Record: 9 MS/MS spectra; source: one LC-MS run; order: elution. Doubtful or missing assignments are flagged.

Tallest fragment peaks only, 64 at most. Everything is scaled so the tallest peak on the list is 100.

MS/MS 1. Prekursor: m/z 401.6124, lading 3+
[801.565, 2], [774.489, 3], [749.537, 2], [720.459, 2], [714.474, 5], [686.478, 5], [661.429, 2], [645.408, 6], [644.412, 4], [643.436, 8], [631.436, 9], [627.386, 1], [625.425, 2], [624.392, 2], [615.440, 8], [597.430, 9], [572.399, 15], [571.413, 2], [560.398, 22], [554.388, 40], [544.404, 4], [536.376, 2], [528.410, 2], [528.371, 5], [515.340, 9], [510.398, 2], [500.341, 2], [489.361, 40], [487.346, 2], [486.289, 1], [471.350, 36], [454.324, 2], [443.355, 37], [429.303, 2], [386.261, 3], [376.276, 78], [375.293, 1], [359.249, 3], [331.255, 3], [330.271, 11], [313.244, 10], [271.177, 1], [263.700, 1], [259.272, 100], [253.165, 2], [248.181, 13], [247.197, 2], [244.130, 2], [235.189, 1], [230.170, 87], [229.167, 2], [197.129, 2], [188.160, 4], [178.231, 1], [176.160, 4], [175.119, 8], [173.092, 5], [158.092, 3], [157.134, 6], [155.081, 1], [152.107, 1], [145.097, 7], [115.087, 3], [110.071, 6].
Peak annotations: 376.276 -> y1 +K[+229.1629]; 489.361 -> y2 +I; 560.398 -> y3 +A; 631.436 -> y4 +A; 471.350 -> b2 +K[+229.1629]L; 572.399 -> b3 +T; 643.436 -> b4 +A; 714.474 -> b5 +A; 359.249 -> y1-NH3; 454.324 -> b2-NH3; 554.388 -> b3-H2O; 625.425 -> b4-H2O; 330.271 -> a1; 443.355 -> a2; 544.404 -> a3; 615.440 -> a4; 686.478 -> a5; 145.097 -> internal TA-CO; 155.081 -> internal TA-H2O; 173.092 -> internal TA; 244.130 -> internal TAA; 230.170 -> cleaved tag
Sequence: K[+229.1629]LTAAIK[+229.1629] [likely, 80%] / another sequence or form [unlikely, 20%]

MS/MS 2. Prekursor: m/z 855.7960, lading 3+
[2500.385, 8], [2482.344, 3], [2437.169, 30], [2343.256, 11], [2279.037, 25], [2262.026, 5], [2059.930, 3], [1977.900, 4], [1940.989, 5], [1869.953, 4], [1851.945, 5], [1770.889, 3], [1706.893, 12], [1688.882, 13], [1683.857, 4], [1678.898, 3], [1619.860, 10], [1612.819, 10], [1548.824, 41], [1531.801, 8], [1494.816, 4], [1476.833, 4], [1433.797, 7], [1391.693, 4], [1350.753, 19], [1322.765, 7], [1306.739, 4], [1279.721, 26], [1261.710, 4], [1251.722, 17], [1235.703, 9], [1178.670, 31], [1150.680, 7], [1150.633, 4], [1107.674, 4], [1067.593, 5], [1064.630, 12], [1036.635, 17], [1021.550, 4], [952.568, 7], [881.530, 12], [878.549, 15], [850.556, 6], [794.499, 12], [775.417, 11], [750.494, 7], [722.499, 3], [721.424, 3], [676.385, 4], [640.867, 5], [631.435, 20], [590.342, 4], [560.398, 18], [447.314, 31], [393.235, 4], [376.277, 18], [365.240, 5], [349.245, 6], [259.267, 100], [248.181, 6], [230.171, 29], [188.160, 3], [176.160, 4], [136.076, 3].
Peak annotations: 376.277 -> y1 +K[+229.1629]; 447.314 -> y2 +A; 560.398 -> y3 +I; 631.435 -> y4 +A; 794.499 -> y5 +Y; 881.530 -> y6 +S; 952.568 -> y7 +A; 1067.593 -> y8 +D; 393.235 -> b1 +[+229.1629]-Y; 750.494 -> b2 +K[+229.1629]; 878.549 -> b3 +Q; 1064.630 -> b4 +W; 1178.670 -> b5 +N; 1279.721 -> b6 +T; 1350.753 -> b7 +A; 1612.819 -> b9 +M[+15.9949]D; 1683.857 -> b10 +A; 1770.889 -> b11 +S; 1150.633 -> y9-CH4SO; 1261.710 -> b6-H2O; 1433.797 -> b8-CH4SO; 1548.824 -> b9-CH4SO; 1619.860 -> b10-CH4SO; 1706.893 -> b11-CH4SO; 1869.953 -> b12-CH4SO; 1940.989 -> b13-CH4SO; 365.240 -> a1; 722.499 -> a2; 850.556 -> a3; 1036.635 -> a4; 1150.680 -> a5; 1251.722 -> a6; 1322.765 -> a7; 136.076 -> imm Y; 230.171 -> cleaved tag
Sequence: [+229.1629]-YK[+229.1629]QWNTAM[+15.9949]DASYAIAK[+229.1629] isolated at M+1 [confident, 99%]
Mods: a TMT 6/10/11-plex tag on the N-terminus, a TMT 6/10/11-plex tag on K2, oxidation on M8 and a TMT 6/10/11-plex tag on K16; Elemental formula: C108[13C]12H185N24[15N]3O32S; Explained intensity: 60%; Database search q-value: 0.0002; Source protein: Uncharacterized protein YtoQ (ytoQ, O34305)

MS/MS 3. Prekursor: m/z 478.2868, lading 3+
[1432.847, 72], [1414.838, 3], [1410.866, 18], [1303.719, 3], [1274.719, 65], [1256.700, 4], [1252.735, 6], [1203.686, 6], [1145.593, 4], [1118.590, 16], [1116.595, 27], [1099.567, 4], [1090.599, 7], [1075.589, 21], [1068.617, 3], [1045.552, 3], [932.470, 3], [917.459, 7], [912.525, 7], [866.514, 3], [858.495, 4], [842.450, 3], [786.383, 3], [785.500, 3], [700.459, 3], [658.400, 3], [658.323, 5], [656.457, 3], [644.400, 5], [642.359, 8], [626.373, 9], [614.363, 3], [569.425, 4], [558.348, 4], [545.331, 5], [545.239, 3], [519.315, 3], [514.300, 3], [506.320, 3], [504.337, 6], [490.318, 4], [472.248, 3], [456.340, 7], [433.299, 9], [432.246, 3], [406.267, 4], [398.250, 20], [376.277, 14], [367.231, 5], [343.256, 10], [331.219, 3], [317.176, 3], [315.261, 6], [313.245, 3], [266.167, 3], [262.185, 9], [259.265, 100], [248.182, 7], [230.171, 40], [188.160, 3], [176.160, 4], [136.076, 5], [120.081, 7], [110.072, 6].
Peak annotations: 376.277 -> y1 +K[+229.1629]; 626.373 -> y3 +SY; 1090.599 -> y7; 343.256 -> b1 +[+229.1629]-I; 456.340 -> b2 +I; 569.425 -> b3 +L; 656.457 -> b4 +S; 315.261 -> a1; 1432.847 -> precursor; 136.076 -> imm Y; 230.171 -> cleaved tag
Sequence: [+229.1629]-IILSESYK[+229.1629] and a sodium ion in place of a proton (+21.982 Da), position not fixed by the fragments [unlikely, 20%] / [+229.1629]-ILLSESYK[+229.1629] with a sodium ion in place of a proton (+21.982 Da) (unlocalised) [unlikely, 20%] / another sequence or form [possible, 60%]
Mass alone cannot separate the I and L versions.

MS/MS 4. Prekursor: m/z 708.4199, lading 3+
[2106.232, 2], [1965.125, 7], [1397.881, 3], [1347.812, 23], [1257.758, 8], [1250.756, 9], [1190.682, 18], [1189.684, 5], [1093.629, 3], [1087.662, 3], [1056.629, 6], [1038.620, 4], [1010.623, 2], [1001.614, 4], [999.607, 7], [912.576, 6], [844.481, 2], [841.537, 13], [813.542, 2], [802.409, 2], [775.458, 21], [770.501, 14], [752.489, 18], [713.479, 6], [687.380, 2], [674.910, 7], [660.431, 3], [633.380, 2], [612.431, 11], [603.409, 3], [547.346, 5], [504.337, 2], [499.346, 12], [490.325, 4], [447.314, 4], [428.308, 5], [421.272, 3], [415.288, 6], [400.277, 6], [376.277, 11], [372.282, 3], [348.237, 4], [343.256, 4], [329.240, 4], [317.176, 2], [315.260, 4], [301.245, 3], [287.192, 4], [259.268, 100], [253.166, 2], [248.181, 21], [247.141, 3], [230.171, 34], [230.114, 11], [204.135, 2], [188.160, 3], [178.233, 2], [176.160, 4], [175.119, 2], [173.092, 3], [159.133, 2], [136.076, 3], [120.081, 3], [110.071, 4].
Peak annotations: 376.277 -> y1 +K[+229.1629]; 504.337 -> y2 +Q; 633.380 -> y3 +E; 1250.756 -> y6 +PYK[+229.1629]; 1347.812 -> y7 +P; 287.192 -> b1 +[+229.1629]-G; 400.277 -> b2 +I; 547.346 -> b3 +F; 660.431 -> b4 +L; 775.458 -> b5 +D; 372.282 -> a2; 120.081 -> imm F; 136.076 -> imm Y; 230.171 -> cleaved tag
Sequence: [+229.1629]-GIFLDPPYK[+229.1629]EQK[+229.1629] isolated at M+1 [confident, 99%]
Mods: a TMT 6/10/11-plex tag on the N-terminus, a TMT 6/10/11-plex tag on K9 and a TMT 6/10/11-plex tag on K12; Elemental formula: C92[13C]12H163N18[15N]3O25; Explained intensity: 26%; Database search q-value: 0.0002; Source protein: Putative rRNA methyltransferase YlbH (ylbH, O34331)

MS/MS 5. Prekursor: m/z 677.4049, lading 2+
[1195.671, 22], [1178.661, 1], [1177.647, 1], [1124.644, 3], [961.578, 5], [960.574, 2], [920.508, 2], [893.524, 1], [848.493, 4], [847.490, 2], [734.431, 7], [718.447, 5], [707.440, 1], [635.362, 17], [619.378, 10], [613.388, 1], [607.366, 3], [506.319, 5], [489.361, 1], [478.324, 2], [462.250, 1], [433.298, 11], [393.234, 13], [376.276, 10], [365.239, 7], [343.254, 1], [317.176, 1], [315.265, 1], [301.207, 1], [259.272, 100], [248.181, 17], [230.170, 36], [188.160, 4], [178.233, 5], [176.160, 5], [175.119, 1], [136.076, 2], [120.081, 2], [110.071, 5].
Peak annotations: 376.276 -> y1 +K[+229.1629]; 433.298 -> y2 +G; 619.378 -> y3 +W; 718.447 -> y4 +V; 847.490 -> y5 +E; 960.574 -> y6 +I; 393.234 -> b1 +[+229.1629]-Y; 506.319 -> b2 +I; 635.362 -> b3 +E; 734.431 -> b4 +V; 920.508 -> b5 +W; 365.239 -> a1; 478.324 -> a2; 607.366 -> a3; 136.076 -> imm Y; 230.170 -> cleaved tag; 848.493 -> y5 isotope; 961.578 -> y6 isotope
Sequence: [+229.1629]-YIEVWGK[+229.1629] isolated at M+1 [confident, 99%]
Mods: a TMT 6/10/11-plex tag on the N-terminus and a TMT 6/10/11-plex tag on K7; Elemental formula: C60[13C]8H103N11[15N]2O15; Explained intensity: 44%; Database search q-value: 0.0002; Source protein: NADPH-dependent 7-cyano-7-deazaguanine reductase (queF, O31678)

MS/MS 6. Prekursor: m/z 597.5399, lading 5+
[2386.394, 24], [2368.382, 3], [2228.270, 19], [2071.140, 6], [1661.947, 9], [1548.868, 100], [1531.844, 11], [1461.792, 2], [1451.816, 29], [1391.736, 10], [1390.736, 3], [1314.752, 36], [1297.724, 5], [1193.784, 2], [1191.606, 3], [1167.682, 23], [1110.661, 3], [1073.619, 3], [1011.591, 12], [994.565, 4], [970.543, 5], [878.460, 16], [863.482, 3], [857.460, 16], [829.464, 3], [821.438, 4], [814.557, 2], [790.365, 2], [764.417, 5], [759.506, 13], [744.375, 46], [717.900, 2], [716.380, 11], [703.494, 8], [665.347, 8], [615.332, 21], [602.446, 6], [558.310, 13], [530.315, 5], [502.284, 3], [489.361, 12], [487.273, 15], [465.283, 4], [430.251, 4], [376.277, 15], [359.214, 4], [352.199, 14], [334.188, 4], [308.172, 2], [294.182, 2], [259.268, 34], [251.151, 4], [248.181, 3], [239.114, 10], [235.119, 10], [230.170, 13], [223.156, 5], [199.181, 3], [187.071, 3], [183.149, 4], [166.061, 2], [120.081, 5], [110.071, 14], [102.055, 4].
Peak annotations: 376.277 -> y1 +K[+229.1629]; 759.506 -> y4 +NLR; 1011.591 -> y6 +HD; 1110.661 -> y7 +V; 1167.682 -> y8 +G; 1314.752 -> y9 +F; 1451.816 -> y10 +H; 1548.868 -> y11 +P; 1661.947 -> y12 +L; 359.214 -> b1 +[+229.1629]-E; 430.251 -> b2 +A; 487.273 -> b3 +G; 558.310 -> b4 +A; 615.332 -> b5 +G; 744.375 -> b6 +E; 857.460 -> b7 +L; 970.543 -> b8 +L; 994.565 -> y6-NH3; 1297.724 -> y9-NH3; 530.315 -> a4; 716.380 -> a6; 829.464 -> a7; 187.071 -> internal GE; 223.156 -> internal HL-CO; 235.119 -> internal PH; 239.114 -> internal TH; 251.151 -> internal HL; 334.188 -> internal LTH-H2O; 352.199 -> internal LTH; 465.283 -> internal LLTH; 102.055 -> imm E; 110.071 -> imm H; 120.081 -> imm F; 230.170 -> cleaved tag
Sequence: [+229.1629]-EAGAGELLLTHLPHFGVHDNLRK[+229.1629] isolated at M+1 [confident, 98%]
Mods: a TMT 6/10/11-plex tag on the N-terminus and a TMT 6/10/11-plex tag on K23; Elemental formula: C129[13C]8H218N36[15N]2O36; Explained intensity: 70%; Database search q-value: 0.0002; Source protein: Probable metallo-hydrolase YhfI (yhfI, O07607)

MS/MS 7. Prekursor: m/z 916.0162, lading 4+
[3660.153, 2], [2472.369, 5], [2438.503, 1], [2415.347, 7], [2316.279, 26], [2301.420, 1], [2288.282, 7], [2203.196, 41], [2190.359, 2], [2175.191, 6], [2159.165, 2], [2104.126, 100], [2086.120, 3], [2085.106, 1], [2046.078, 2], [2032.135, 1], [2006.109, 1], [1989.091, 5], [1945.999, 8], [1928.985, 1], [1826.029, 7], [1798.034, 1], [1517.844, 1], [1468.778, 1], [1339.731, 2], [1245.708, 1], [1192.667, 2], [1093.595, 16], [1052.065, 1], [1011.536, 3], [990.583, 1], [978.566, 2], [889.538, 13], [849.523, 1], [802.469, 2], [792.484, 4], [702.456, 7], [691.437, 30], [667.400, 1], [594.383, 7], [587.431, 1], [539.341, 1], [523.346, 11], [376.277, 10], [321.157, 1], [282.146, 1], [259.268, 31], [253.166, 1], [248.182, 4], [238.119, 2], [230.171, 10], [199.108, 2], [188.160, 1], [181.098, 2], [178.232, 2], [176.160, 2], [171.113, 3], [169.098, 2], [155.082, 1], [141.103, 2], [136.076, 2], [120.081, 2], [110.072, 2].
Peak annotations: 376.277 -> y1 +K[+229.1629]; 523.346 -> y2 +F; 594.383 -> y3 +A; 691.437 -> y4 +P; 792.484 -> y5 +T; 889.538 -> y6 +P; 990.583 -> y7 +T; 1245.708 -> y10 +GPT; 587.431 -> b1 +[+229.1629]-K[+229.1629]; 702.456 -> b2 +D; 849.523 -> b3 +F; 978.566 -> b4 +E; 1093.595 -> b5 +D; 1192.667 -> b6 +V; 1339.731 -> b7 +F; 1468.778 -> b8 +E; 1826.029 -> b9 +K[+229.1629]; 1989.091 -> b10 +Y; 2104.126 -> b11 +D; 2203.196 -> b12 +V; 2316.279 -> b13 +I; 2415.347 -> b14 +V; 2472.369 -> b15 +G; 2086.120 -> b11-H2O; 1798.034 -> a9; 2175.191 -> a12; 2288.282 -> a13; 141.103 -> internal PA-CO; 155.082 -> internal GP; 169.098 -> internal PA; 171.113 -> internal PT-CO; 181.098 -> internal PT-H2O; 199.108 -> internal PT; 120.081 -> imm F; 136.076 -> imm Y; 230.171 -> cleaved tag
Sequence: [+229.1629]-K[+229.1629]DFEDVFEK[+229.1629]YDVIVGPTTPTPAFK[+229.1629] isolated at M+1 [confident, 99%]
Mods: a TMT 6/10/11-plex tag on the N-terminus, a TMT 6/10/11-plex tag on K1, a TMT 6/10/11-plex tag on K9 and a TMT 6/10/11-plex tag on K24; Elemental formula: C161[13C]16H271N31[15N]4O47; Explained intensity: 81%; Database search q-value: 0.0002; Source protein: Glutamyl-tRNA(Gln) amidotransferase subunit A (gatA, O06491)

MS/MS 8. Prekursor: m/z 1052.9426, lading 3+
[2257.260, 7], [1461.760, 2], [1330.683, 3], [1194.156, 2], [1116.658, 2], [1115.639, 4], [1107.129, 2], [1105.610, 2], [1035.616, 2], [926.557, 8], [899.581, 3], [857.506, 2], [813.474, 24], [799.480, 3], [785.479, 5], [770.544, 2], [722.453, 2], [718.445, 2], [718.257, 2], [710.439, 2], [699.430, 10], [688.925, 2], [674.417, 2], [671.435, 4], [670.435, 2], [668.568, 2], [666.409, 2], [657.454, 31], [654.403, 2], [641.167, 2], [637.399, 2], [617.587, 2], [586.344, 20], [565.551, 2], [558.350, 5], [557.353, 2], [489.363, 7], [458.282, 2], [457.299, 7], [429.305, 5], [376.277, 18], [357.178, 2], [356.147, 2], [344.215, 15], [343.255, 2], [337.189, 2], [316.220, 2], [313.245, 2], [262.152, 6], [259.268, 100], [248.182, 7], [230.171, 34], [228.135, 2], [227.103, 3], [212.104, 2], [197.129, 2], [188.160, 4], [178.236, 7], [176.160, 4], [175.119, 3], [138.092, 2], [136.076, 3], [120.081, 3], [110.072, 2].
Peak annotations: 376.277 -> y1 +K[+229.1629]; 489.363 -> y2 +L; 657.454 -> y4 +PA; 770.544 -> y5 +I; 899.581 -> y6 +E; 344.215 -> b1 +[+229.1629]-N; 457.299 -> b2 +I; 586.344 -> b3 +E; 699.430 -> b4 +L; 813.474 -> b5 +N; 926.557 -> b6 +I; 316.220 -> a1; 429.305 -> a2; 558.350 -> a3; 671.435 -> a4; 785.479 -> a5; 356.147 -> internal PEE; 357.178 -> internal ELN; 120.081 -> imm F; 230.171 -> cleaved tag
Sequence: [+229.1629]-NIELNIPEELQNK[+229.1629]FDEIPALK[+229.1629] isolated at M+2 [likely, 80%] / [+229.1629]-NIELNIPEELQN[+0.9840]K[+229.1629]FDEIPALK[+229.1629] isolated at M+1 [unlikely, 15%]
Deamidation and a 13C precursor both add about 1 Da.
Source protein: Uncharacterized protein YdeI (ydeI, P96666)

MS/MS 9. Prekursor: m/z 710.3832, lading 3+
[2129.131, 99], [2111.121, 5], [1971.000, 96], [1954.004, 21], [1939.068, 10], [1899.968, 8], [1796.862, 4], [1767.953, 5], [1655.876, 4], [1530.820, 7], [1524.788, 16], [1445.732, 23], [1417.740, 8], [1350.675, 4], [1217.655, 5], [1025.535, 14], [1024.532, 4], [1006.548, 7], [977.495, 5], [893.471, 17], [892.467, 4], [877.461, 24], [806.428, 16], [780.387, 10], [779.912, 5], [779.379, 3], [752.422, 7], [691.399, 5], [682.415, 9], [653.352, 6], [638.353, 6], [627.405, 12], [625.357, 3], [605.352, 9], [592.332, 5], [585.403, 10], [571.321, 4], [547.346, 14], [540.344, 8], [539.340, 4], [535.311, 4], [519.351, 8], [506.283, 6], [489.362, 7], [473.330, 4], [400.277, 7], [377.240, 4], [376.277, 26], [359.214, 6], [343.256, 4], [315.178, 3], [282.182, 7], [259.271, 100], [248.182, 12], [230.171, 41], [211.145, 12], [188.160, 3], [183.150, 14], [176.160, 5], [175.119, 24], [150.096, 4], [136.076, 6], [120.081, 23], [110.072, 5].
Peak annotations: 175.119 -> y1 +R; 571.321 -> y5; 1524.788 -> y14; 377.240 -> b1 +[+229.1629]-F; 605.352 -> b3 +VE; 752.422 -> b4 +F; 1445.732 -> b11; 1655.876 -> b13 +LP; 1417.740 -> a11; 2129.131 -> precursor; 120.081 -> imm F; 230.171 -> cleaved tag
Sequence: [+229.1629]-FVEFFGPGIAELPLADR and a sodium ion in place of a proton (+21.982 Da), position not fixed by the fragments [unlikely, 35%] / another sequence or form [likely, 65%]

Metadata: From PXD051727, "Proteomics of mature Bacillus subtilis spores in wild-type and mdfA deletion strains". The sample material stems from Bacillus subtilis PY79. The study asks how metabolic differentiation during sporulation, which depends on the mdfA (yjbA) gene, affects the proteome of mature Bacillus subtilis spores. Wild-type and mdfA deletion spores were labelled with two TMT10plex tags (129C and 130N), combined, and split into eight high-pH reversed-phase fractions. Sample details: strain: PY79; material: mature spores; extract: high pH reversed-phase peptide fraction; fraction: 6. The proteins had been digested by trypsin. Instrument of acquisition: Orbitrap Fusion.